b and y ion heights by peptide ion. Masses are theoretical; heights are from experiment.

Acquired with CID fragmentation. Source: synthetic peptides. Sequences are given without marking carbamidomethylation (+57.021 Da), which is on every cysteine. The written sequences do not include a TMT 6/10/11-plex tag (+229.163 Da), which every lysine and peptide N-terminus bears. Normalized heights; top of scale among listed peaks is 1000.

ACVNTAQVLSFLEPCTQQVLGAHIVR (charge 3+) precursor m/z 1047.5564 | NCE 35
[1478.790, 1000] y13,
[739.898, 620] y13++,
[1662.872, 420] b13,
[974.493, 360] b7,
[1186.645, 260] b9,
[652.389, 240] y6,
[765.473, 240] y7,
[1073.561, 210] b8,
[1483.775, 200] b25++,
[846.434, 190] b6,
[1607.832, 190] y14,
[524.330, 130] y4,
[992.600, 130] y9,
[1533.830, 130] b12,
[864.541, 120] y8,
[1273.677, 120] b10,
[1377.699, 110] b23++,
[1434.241, 110] b24++,
[674.349, 90] b4,
[775.397, 90] b5,
[1420.746, 90] b11,
[934.496, 80] y16++,
[1120.659, 80] y10,
[1221.706, 80] y11,
[560.306, 70] b3,
[804.420, 70] y14++,
[595.367, 60] y5,
[1381.737, 50] y12,
[1720.916, 50] y15,
[1291.181, 40] y23++,
[387.271, 30] y3,
[461.238, 30] b2,
[611.357, 30] y11++,
[978.012, 30] y17++,
[1034.554, 30] y18++,
[1084.088, 30] y19++,
[560.833, 20] y10++,
[691.372, 20] y12++,
[860.962, 20] y15++,
[1148.118, 20] y20++,
[1183.636, 20] y21++,
[1955.017, 20] y17,
[301.207, 10] b1,
[1234.160, 10] y22++,
[1340.716, 10] y24++,
[1867.985, 10] y16

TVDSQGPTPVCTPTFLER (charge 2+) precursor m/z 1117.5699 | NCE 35
[545.313, 1000] b3,
[1689.827, 757] y15,
[1219.614, 600] y10,
[762.414, 471] y6,
[1015.526, 428] b8,
[1474.736, 428] y13,
[1417.714, 414] y12,
[1023.493, 400] y8,
[817.425, 343] b6,
[760.404, 300] b5,
[1472.725, 186] b12,
[1211.647, 143] b10,
[863.462, 129] y7,
[1602.794, 129] y14,
[632.345, 114] b4,
[331.218, 100] b1,
[430.286, 100] b2,
[1804.853, 86] y16,
[845.417, 71] y15++,
[1371.678, 57] b11,
[564.314, 43] y4,
[902.930, 43] y16++,
[914.478, 43] b7,
[1320.662, 43] y11,
[1903.922, 43] y17,
[660.834, 29] y11++,
[709.361, 29] y12++,
[665.362, 14] y5,
[737.872, 14] y13++

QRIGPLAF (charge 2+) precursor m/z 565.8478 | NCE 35
[483.308, 1000] b7++,
[447.790, 640] b6++,
[391.248, 130] b5++,
[514.330, 110] b2,
[773.467, 100] y7,
[894.572, 80] b6,
[358.229, 70] b1,
[684.435, 70] b4,
[237.123, 60] y2,
[965.609, 60] b7,
[166.086, 50] y1,
[342.721, 50] b4++,
[447.260, 50] y4,
[627.414, 50] b3,
[504.282, 40] y5,
[781.488, 30] b5,
[617.366, 20] y6

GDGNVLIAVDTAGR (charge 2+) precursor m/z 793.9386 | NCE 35
[1183.652, 1000] b10,
[404.225, 840] y4,
[1185.659, 660] y12,
[898.520, 480] b7,
[402.219, 410] b2,
[672.351, 370] b5,
[689.358, 300] y7,
[969.557, 280] b8,
[915.526, 250] y9,
[1068.625, 210] b9,
[573.283, 190] b4,
[802.442, 130] y8,
[519.252, 100] y5,
[618.321, 90] y6,
[1014.594, 90] y10,
[1412.758, 70] b13,
[1300.686, 60] y13,
[1128.637, 50] y11,
[287.192, 40] b1,
[303.178, 40] y3,
[459.240, 40] b3,
[401.725, 30] y8++,
[458.267, 20] y9++,
[1284.700, 20] b11,
[1355.737, 20] b12

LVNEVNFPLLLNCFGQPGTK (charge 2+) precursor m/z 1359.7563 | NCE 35
[631.398, 1000] y4,
[1045.588, 870] b7,
[1673.925, 730] y13,
[898.520, 640] b6,
[1237.620, 420] y9,
[685.408, 380] b4,
[784.477, 340] b5,
[1017.556, 240] y16++,
[1255.725, 240] b9,
[1481.893, 220] b11,
[1123.577, 190] y8,
[1463.788, 180] y11,
[1820.993, 170] y14,
[1935.036, 170] y15,
[816.478, 160] y6,
[556.366, 120] b3,
[963.546, 120] y7,
[1368.809, 120] b10,
[1595.936, 90] b12,
[442.323, 70] b2,
[1142.641, 60] b8,
[1903.035, 50] b14,
[1960.056, 50] b15,
[1755.967, 40] b13,
[477.323, 30] y2,
[534.345, 30] y3,
[1576.872, 30] y12,
[759.456, 20] y5,
[1350.704, 10] y10

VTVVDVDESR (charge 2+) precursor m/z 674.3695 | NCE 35
[743.450, 1000] b5,
[605.289, 910] y5,
[957.545, 560] b7,
[391.194, 500] y3,
[262.151, 410] y2,
[1019.500, 310] y9,
[1086.588, 300] b8,
[329.239, 180] b1,
[628.423, 180] b4,
[529.355, 170] b3,
[430.286, 110] b2,
[819.384, 110] y7,
[842.518, 110] b6,
[720.316, 70] y6,
[918.453, 70] y8,
[1173.620, 50] b9,
[506.221, 30] y4

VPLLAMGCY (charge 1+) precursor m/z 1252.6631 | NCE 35
[924.432, 1000] y8,
[723.497, 510] b5,
[854.537, 430] b6,
[1071.589, 410] b8,
[652.460, 340] b4,
[911.559, 230] b7,
[539.375, 150] b3,
[601.211, 60] y5,
[714.295, 50] y6,
[530.174, 40] y4,
[426.291, 20] b2,
[399.133, 10] y3

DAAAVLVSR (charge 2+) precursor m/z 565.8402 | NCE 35
[657.377, 1000] b5,
[770.461, 910] b6,
[786.483, 710] y8,
[345.197, 520] b1,
[869.529, 450] b7,
[558.308, 420] b4,
[715.446, 280] y7,
[487.271, 240] b3,
[956.561, 230] b8,
[644.409, 220] y6,
[416.234, 190] b2,
[175.119, 140] y1,
[474.303, 120] y4,
[573.372, 90] y5,
[262.151, 50] y2,
[361.219, 40] y3,
[358.227, 10] y7++

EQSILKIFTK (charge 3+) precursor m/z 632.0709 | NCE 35
[579.368, 1000] b6++,
[709.445, 350] b8++,
[635.910, 310] b7++,
[737.476, 290] y4,
[604.413, 240] y6++,
[477.323, 230] y2,
[547.871, 220] y5++,
[704.471, 220] y8++,
[624.392, 180] y3,
[768.500, 180] y9++,
[376.276, 160] y1,
[759.968, 160] b9++,
[359.213, 120] b1,
[687.387, 120] b4,
[800.472, 100] b5,
[487.271, 90] b2,
[574.303, 80] b3,
[660.955, 60] y7++,
[1094.734, 20] y5,
[1157.729, 10] b6,
[1207.818, 10] y6,
[1270.813, 10] b7

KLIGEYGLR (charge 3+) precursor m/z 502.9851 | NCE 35
[610.376, 1000] b7++,
[407.302, 673] b3++,
[666.918, 473] b8++,
[350.760, 382] b2++,
[694.352, 364] y6,
[508.288, 309] y4,
[581.865, 255] b6++,
[294.218, 218] b1++,
[435.812, 200] b4++,
[175.119, 164] y1,
[807.436, 146] y7,
[920.520, 91] y8,
[460.764, 55] y8++,
[587.428, 55] b1,
[637.330, 36] y5,
[345.224, 18] y3,
[700.512, 18] b2